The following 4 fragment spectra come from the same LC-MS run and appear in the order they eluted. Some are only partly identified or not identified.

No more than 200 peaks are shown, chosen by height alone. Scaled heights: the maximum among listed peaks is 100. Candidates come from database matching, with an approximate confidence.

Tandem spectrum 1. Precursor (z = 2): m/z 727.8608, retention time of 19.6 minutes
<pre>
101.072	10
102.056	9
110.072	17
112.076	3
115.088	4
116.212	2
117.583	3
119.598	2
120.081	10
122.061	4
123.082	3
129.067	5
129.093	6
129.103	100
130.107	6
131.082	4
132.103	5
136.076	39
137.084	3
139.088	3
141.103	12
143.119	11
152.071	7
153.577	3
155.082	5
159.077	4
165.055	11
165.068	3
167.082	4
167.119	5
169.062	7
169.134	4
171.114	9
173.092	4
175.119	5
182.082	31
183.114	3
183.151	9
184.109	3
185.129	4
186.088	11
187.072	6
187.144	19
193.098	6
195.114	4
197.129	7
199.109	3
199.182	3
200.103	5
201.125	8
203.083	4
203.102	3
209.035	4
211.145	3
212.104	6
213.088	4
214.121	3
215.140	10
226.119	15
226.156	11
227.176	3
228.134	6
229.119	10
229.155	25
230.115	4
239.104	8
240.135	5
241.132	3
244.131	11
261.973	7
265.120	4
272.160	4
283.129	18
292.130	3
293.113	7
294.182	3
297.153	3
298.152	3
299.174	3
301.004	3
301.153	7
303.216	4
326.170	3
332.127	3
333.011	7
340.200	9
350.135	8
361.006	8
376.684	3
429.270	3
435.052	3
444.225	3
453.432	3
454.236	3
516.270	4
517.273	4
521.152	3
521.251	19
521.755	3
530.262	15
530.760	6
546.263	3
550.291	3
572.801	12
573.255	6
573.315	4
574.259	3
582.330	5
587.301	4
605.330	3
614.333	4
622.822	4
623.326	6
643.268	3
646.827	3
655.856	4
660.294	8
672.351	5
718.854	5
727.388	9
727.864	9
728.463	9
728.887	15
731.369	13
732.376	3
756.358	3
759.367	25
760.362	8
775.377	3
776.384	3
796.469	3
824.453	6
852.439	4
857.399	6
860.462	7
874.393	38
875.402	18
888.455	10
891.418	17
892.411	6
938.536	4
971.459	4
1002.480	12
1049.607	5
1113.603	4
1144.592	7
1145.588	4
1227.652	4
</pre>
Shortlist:
  [+27.9949]-RSATESVDKGLTY: 0.65
  RS[+27.9949]ATESVDKGLTY: 0.05
  RSAT[+27.9949]ESVDKGLTY: 0.05
Interpreted peaks for the first candidate:
ion	m/z
imm(E)	102.056
imm(Y)	136.076
y1	182.082
y2-18	265.120
internal GLT	272.160
y2	283.129
internal DKG	301.153
b4	444.225
b10-18^2+	521.251
b10-18^2+ M+1	521.755
b10^2+	530.262
b10^2+ M+1	530.760
b5	573.255
b5 M+1	574.259
b6-17	643.268
b6	660.294
precursor-18^2+	718.854
precursor^2+	727.864
a7	731.369
a7 M+1	732.376
b7	759.367
b8	874.393
b8 M+1	875.402
b9	1002.480

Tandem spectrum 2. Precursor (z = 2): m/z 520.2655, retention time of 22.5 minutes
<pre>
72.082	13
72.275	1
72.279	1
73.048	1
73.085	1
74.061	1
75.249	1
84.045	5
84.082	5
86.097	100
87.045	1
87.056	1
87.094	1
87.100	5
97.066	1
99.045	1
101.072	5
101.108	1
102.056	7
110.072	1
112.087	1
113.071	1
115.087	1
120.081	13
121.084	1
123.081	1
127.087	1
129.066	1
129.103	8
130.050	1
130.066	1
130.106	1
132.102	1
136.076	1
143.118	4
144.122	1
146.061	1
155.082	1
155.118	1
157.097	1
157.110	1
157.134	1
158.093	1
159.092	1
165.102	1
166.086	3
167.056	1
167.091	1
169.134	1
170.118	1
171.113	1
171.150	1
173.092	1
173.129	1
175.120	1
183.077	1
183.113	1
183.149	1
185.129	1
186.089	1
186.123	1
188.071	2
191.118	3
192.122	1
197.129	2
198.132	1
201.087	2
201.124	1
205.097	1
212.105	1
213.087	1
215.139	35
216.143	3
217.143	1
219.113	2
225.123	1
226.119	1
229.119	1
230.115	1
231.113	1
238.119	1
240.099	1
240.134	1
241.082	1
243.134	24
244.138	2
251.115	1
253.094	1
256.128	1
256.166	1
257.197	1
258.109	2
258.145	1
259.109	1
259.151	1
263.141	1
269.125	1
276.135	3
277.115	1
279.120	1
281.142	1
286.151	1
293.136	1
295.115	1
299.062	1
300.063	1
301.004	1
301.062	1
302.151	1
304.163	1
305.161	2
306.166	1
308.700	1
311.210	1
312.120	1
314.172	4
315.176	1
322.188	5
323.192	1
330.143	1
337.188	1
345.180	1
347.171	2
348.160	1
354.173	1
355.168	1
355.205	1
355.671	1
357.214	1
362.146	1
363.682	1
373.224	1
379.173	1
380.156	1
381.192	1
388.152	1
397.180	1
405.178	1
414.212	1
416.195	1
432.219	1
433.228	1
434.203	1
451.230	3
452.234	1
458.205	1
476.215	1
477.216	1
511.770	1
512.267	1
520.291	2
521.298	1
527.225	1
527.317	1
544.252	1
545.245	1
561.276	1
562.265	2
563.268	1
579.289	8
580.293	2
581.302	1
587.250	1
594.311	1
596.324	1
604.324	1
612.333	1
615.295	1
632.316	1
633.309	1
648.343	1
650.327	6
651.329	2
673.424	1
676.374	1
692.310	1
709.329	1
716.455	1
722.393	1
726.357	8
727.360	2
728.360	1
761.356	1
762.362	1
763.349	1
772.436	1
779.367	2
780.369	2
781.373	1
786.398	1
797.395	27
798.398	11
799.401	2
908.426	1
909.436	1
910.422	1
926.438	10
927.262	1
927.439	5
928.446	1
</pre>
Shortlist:
  IEAFQERF: 0.99
Interpreted peaks:
ion	m/z
imm(E-18)	84.045
imm(L/I)	86.097
imm(Q)	101.072
imm(E)	102.056
imm(R-17)	112.087
imm(F)	120.081
imm(F) M+1	121.084
y1	166.086
y1 M+1	167.091
internal EA-28	173.092
internal EA-18	183.077
internal AF-28	191.118
internal AF-28 M+1	192.122
internal EA	201.087
a2	215.139
a2 M+1	216.143
internal AF	219.113
b2-18	225.123
internal QE-28	230.115
internal QE-18	240.099
b2	243.134
b2 M+1	244.138
internal QE	258.109
internal FQ	276.135
y4-18^2+	281.142
internal ER	286.151
y2-17	305.161
y2-17 M+1	306.166
b3	314.172
b3 M+1	315.176
y2	322.188
y2 M+1	323.192
internal AFQ	347.171
y5-17^2+	355.168
y5-17^2+ M+1	355.671
y5^2+	363.682
internal FQE	405.178
internal QER	414.212
y3-17	434.203
y3	451.230
y3 M+1	452.234
internal EAFQ	476.215
internal EAFQ M+1	477.216
y4-18	561.276
y4-17	562.265
y4-17 M+1	563.268
y4	579.289
y4 M+1	580.293
y4 M+2	581.302
y5-17	709.329
y5	726.357
y5 M+1	727.360
y5 M+2	728.360
y6	797.395
y6 M+1	798.398
y6 M+2	799.401
y7-18	908.426
y7-18 M+1	909.436
y7	926.438
y7 M+1	927.439
y7 M+2	928.446

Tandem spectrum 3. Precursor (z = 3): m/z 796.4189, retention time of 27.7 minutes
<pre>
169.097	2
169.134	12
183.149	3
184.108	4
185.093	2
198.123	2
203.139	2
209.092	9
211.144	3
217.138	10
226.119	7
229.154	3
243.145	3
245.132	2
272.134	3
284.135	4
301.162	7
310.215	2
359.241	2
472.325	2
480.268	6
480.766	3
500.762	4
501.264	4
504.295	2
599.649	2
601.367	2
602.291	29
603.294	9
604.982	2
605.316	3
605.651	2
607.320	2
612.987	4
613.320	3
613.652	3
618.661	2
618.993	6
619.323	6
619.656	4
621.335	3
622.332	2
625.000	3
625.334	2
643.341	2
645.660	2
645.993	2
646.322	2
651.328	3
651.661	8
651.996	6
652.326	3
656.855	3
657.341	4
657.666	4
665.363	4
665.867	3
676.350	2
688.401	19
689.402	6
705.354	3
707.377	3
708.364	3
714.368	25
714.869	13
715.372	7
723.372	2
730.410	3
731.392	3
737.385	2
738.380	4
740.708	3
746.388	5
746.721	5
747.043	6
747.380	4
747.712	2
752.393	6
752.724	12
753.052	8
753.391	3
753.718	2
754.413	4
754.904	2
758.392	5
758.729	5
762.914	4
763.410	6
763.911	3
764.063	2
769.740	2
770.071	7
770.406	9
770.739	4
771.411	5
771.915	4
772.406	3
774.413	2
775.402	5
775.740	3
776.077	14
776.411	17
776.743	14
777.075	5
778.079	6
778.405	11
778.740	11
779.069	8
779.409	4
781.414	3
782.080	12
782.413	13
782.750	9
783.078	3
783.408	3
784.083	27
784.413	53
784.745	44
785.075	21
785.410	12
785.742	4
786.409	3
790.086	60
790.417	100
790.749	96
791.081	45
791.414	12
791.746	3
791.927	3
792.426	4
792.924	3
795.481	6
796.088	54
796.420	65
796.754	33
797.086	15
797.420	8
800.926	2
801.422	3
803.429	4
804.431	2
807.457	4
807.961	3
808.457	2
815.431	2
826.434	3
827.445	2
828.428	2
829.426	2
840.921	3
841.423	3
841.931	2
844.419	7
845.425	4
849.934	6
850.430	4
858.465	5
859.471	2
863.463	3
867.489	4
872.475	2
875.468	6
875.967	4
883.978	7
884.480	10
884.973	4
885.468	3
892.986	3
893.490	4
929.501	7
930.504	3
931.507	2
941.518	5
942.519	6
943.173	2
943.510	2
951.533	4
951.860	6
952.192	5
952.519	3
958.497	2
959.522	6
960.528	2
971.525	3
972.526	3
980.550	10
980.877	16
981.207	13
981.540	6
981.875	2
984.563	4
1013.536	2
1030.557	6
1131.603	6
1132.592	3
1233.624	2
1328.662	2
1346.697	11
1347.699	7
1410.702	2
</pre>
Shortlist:
  SGRVSDLERQLADRDRDLTAL via the M+1 peak: 0.99
Interpreted peaks:
ion	m/z
y2	203.139
internal DR	272.134
b3-17	284.135
b3	301.162
y8^2+	480.268
y8^2+ M+1	480.766
b9^2+	500.762
b9^2+ M+1	501.264
b6	602.291
b6 M+1	603.294
b11^2+	621.335
b12^2+	656.855
y6	688.401
y6 M+1	689.402
b13^2+	714.368
b13^2+ M+1	714.869
b13^2+ M+2	715.372
y13-18^2+	762.914
y13-17^2+	763.410
y13-17^2+ M+1	763.911
precursor-18^3+	790.086
precursor-17^3+	790.417
precursor-17^3+ M+1	790.749
precursor-17^3+ M+2	791.081
precursor-17^3+ M+3	791.414
precursor^3+	796.088
precursor^3+ M+1	796.420
precursor^3+ M+2	796.754
precursor^3+ M+3	797.086
y7	803.429
y7 M+1	804.431
b15-18^2+	840.921
b15-17^2+	841.423
b15-17^2+ M+1	841.931
b8	844.419
b8 M+1	845.425
b15^2+	849.934
b15^2+ M+1	850.430
y15-18^2+	883.978
y15-17^2+	884.480
y15^2+	892.986
y15^2+ M+1	893.490
y8-18	941.518
y8-18 M+1	942.519
y8	959.522
y8 M+1	960.528
b13-17	1410.702

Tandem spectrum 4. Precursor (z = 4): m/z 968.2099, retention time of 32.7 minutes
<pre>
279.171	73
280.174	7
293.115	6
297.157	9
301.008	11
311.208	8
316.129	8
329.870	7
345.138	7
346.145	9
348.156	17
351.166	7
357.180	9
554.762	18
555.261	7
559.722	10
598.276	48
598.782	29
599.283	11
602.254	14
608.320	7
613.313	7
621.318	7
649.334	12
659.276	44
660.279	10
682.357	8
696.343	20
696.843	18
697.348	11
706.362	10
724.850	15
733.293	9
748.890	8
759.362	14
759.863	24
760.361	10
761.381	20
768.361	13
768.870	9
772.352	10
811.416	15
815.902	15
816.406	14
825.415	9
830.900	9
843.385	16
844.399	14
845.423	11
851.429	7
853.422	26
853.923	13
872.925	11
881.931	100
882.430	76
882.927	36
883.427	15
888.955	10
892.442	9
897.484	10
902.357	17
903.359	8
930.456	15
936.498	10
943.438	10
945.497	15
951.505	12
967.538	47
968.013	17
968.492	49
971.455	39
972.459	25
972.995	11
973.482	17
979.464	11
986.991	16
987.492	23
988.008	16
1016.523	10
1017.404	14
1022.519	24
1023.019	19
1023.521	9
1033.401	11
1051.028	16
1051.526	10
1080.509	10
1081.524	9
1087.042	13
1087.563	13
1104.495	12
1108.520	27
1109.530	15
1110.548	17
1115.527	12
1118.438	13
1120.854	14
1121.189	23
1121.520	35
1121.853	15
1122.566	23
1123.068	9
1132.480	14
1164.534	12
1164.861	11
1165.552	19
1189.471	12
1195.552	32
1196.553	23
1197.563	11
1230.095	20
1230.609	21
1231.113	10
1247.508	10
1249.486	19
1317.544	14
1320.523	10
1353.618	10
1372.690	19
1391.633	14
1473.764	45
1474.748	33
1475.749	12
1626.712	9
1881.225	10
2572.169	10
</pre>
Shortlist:
  RNSEGDLAQHSPVGSLGGPIAGAATN[+0.9840]GQDGSRDADMVIF via the M+1 peak: 0.90
Interpreted peaks:
ion	m/z
y2	279.171
y2 M+1	280.174
internal ATN[+0.9840]G	345.138
internal DMV	346.145
internal GDLA	357.180
b10^2+	554.762
b10^2+ M+1	555.261
b11^2+	598.276
b11^2+ M+1	598.782
b11^2+ M+2	599.283
b6	659.276
b6 M+1	660.279
b13^2+	696.343
b13^2+ M+1	696.843
b13^2+ M+2	697.348
b14^2+	724.850
b15-18^2+	759.362
b15-17^2+	759.863
b15-17^2+ M+1	760.361
b15^2+	768.361
b7	772.352
b16-18^2+	815.902
b16-18^2+ M+1	816.406
b8	843.385
b17-18^2+	844.399
b17^2+	853.422
b17^2+ M+1	853.923
b18-18^2+	872.925
b18^2+	881.931
b18^2+ M+1	882.430
b18^2+ M+2	882.927
b18^2+ M+3	883.427
b19^2+	930.456
b9	971.455
b9 M+1	972.459
b20^2+	986.991
b20^2+ M+1	987.492
b21^2+	1022.519
b21^2+ M+1	1023.019
b21^2+ M+2	1023.521
b22^2+	1051.028
b22^2+ M+1	1051.526
b10	1108.520
b10 M+1	1109.530
b35^3+	1120.854
b35^3+ M+1	1121.189
b35^3+ M+2	1121.520
b35^3+ M+3	1121.853
b36^3+	1164.534
b36^3+ M+1	1164.861
b11	1195.552
b11 M+1	1196.553
b11 M+2	1197.563
b26^2+	1230.095
y12	1353.618
y15	1626.712

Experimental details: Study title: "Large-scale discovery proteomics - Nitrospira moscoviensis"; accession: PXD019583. Organism: Nitrospira moscoviensis. Soluble proteins: bead/sonication lysis, TCA precipitation, urea, DTT/IAM, trypsin, high pH RP fractionation (8 fractions). Membranes: French press, ultracentrifugation, DDM solubilisation, LysC/trypsin/chymotrypsin digests, Oasis HLB. Nano-LC DDA on Q Exactive Plus, duplicate injections. Sample details: strain: M-1; genome: NZ_CP011801.1; material: cells; medium: NOB mineral salts medium with nitrite; setting: membrane bioreactor, steady state; extract: membrane protein fraction (DDM solubilised). The peptides come from proteins digested with chymotrypsin.